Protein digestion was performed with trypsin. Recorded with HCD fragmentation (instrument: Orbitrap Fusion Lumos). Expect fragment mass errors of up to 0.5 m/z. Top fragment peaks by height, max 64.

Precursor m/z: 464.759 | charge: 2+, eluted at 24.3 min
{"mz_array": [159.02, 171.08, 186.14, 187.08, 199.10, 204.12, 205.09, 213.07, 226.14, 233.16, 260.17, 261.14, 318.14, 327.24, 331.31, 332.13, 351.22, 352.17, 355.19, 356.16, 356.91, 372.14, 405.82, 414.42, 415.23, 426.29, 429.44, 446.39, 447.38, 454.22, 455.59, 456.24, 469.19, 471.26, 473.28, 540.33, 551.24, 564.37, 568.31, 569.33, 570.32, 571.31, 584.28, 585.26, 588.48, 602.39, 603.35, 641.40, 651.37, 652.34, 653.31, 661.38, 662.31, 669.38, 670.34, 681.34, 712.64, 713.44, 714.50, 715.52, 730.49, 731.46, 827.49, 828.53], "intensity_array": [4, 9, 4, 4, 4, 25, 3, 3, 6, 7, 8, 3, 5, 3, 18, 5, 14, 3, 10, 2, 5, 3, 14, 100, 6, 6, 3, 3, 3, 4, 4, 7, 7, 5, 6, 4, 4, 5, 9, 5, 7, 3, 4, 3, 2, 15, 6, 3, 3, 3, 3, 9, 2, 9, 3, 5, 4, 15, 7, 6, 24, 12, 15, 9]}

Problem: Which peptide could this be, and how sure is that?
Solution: TPQENVIK (prob. 99%)

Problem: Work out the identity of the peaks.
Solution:
a2+	171.08
b2+	199.10
y2+	260.17
b3+	327.24
y7++	414.42
y4+	473.28
b5+	570.32
b5+ isotope	571.31
y5+	602.39
y5+ isotope	603.35
a6+	641.40
b6-H2O+	651.37
b6+	669.38
b6+ isotope	670.34
y6-NH3+	713.44
y6-NH3+ isotope	714.50
y6+	730.49
y6+ isotope	731.46
y7+	827.49
y7+ isotope	828.53

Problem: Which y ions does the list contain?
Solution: y2, y4, y5, y6 and y7.

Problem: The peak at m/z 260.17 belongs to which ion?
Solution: m/z 260.17 is y2+: the last 2 residues (IK), charge 1+.

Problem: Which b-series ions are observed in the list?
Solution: b2, b3, b5 and b6.

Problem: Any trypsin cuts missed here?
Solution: Missed cleavages: none.